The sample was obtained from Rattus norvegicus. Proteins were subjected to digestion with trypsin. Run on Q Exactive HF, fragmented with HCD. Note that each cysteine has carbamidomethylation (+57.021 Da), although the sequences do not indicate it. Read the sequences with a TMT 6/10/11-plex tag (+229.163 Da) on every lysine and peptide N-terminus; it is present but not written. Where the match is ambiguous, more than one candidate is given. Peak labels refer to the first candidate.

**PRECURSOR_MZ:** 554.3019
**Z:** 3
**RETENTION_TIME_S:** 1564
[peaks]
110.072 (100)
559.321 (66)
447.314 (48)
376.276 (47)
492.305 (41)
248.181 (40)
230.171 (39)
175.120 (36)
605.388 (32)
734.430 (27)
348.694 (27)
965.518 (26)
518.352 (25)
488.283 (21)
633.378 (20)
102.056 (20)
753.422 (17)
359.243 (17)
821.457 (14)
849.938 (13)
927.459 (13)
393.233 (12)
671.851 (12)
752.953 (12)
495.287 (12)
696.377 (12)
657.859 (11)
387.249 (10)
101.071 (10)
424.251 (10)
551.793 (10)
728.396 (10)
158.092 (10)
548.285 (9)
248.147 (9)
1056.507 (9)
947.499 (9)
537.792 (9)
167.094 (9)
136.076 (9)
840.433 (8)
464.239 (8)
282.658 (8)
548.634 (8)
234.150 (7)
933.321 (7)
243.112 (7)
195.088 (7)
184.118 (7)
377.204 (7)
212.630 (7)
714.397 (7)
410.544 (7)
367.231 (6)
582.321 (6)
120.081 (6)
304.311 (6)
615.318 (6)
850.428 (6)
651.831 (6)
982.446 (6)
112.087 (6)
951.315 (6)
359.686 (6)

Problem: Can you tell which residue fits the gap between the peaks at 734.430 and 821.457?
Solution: Observed 87.027, residue mass 87.032, matched to serine (S).

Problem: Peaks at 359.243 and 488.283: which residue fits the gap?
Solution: Here the gap is 129.040, a match for glutamate (E) with its residue mass of 129.043.

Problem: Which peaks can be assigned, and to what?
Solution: 175.120 y1 +R, 359.243 y3 +LA, 488.283 y4 +E, 559.321 y5 +A, 696.377 y6 +H, 348.694 y6^2, 377.204 y7^2 +G, 840.433 y8 +S, 927.459 y9 +S, 464.239 y9^2, 1056.507 y10 +E, 393.233 b1 +Y, 492.305 b2 +V, 605.388 b3 +I, 734.430 b4 +E, 821.457 b5 +S, 965.518 b7 +SG, 551.793 b8^2 +H, 651.831 b10^2 +AE, 158.092 y1-NH3, 947.499 b7-H2O, 167.094 GH-CO internal, 195.088 GH internal, 102.056 immonium E, 110.072 immonium H, 112.087 immonium R-NH3, 136.076 immonium Y, 230.171 tag ion

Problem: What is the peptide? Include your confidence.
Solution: YVIESSGHAELAR
How sure: 99%

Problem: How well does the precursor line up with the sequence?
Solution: The calculated m/z is 554.3001, so the error is +3.3 ppm.

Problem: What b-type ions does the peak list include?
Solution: b1, b2, b3, b4, b5, b7, b8 and b10.

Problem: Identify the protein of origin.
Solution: Synaptopodin (Synpo, Q9Z327), residues 727 to 739.